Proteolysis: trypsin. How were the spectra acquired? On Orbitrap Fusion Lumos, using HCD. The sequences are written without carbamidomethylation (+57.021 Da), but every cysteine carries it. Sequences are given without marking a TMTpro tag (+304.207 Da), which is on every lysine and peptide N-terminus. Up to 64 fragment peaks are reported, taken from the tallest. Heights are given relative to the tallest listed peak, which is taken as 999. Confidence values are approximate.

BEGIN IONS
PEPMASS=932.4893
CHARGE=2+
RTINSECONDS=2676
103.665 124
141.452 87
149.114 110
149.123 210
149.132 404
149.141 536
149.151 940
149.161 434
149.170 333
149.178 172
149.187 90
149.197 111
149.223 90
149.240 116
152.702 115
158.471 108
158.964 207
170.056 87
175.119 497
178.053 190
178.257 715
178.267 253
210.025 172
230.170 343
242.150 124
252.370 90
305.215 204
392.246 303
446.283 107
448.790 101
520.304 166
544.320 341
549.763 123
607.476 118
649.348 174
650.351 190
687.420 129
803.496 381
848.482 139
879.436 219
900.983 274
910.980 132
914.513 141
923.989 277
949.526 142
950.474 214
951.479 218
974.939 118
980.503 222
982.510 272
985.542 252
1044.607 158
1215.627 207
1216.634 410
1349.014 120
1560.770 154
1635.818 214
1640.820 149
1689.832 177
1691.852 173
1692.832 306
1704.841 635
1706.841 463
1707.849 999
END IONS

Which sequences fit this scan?
1. SQETEALQEQLQR (confidence 0.99)

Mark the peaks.
175.12 = y1, 305.22 = tag ion, 392.25 = b1, 520.30 = b2, 544.32 = y4, 649.35 = b3, 879.44 = b5, 950.47 = b6, 951.48 = b6 iso1, 985.54 = y8, 1215.63 = y10

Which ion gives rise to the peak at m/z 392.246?
Assignment for m/z 392.246: b1, i.e. the first residue (S), charge 1+.